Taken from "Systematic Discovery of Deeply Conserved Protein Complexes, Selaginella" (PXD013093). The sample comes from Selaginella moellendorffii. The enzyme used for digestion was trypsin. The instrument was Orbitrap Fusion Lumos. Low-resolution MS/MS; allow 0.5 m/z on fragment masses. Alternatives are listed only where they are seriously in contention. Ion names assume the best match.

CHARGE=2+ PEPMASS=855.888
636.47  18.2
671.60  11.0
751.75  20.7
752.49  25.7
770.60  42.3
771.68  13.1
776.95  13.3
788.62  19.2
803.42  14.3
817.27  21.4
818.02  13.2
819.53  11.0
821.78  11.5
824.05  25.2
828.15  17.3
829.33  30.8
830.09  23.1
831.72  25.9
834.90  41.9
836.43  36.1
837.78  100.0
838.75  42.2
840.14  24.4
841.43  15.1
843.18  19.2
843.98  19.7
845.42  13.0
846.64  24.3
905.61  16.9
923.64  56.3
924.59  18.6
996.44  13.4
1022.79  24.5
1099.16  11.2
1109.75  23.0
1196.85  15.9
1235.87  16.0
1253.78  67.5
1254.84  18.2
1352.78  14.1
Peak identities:
  636.47 y(6)
  923.64 y(9)
  1022.79 y(10)
  1109.75 y(11)
  1196.85 y(12)
  1253.78 y(13)
  1352.78 y(14)
  788.62 b(9)
  905.61 y(9)-H2O
  671.60 b(8)-H2O
  770.60 b(9)-H2O
  771.68 b(9)-H2O iso1
  924.59 y(9) iso1
  1254.84 y(13) iso1
Putative peptide: SAAEVGSSVATDSGDTEK (99%)
Elemental formula: C67H111N19O33
Protein match: MICOS complex subunit MIC60 (SELMODRAFT_446862, D8SUZ6)
Protein positions: 246-263